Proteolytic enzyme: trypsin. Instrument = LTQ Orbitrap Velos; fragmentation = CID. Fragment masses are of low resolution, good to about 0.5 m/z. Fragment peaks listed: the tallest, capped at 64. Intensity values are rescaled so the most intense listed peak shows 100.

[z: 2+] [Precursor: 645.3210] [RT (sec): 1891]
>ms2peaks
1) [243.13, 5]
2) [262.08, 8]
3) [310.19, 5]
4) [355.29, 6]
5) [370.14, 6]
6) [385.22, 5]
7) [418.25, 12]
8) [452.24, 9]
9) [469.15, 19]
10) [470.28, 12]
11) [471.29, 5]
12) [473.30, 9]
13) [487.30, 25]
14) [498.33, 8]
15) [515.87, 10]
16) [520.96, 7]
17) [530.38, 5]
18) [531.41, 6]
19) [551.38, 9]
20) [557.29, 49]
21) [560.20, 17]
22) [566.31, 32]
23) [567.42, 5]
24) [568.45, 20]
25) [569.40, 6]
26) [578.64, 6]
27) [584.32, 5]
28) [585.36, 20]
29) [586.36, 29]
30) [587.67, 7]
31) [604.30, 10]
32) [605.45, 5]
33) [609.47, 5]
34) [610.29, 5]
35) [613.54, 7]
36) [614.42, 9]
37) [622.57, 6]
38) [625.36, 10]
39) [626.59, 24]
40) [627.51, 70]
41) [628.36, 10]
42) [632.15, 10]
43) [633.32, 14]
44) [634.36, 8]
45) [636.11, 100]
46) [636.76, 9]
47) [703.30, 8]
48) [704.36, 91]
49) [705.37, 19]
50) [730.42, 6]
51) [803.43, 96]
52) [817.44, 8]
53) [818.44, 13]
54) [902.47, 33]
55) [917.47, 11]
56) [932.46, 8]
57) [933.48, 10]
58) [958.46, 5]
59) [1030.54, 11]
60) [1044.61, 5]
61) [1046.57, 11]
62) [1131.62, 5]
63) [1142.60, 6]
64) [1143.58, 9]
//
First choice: SATQVVGSSYYK (very strong, 99%)
Modifications: none; Residues whose order the peaks leave open: S1-A2, G7-S8
Ions assigned: 243.13 -> b3-NH3, 310.19 -> y2, 370.14 -> b4-H2O, 473.30 -> y3, 487.30 -> b5, 515.87 -> y9^2+, 557.29 -> y10-H2O^2+, 560.20 -> y4, 566.31 -> y10^2+, 586.36 -> b6, 625.36 -> b7-H2O, 636.11 -> parent-H2O^2+, 704.36 -> y6, 705.37 -> y6 13C, 730.42 -> b8, 803.43 -> y7, 817.44 -> b9, 902.47 -> y8, 1030.54 -> y9, 1131.62 -> y10, 1143.58 -> b11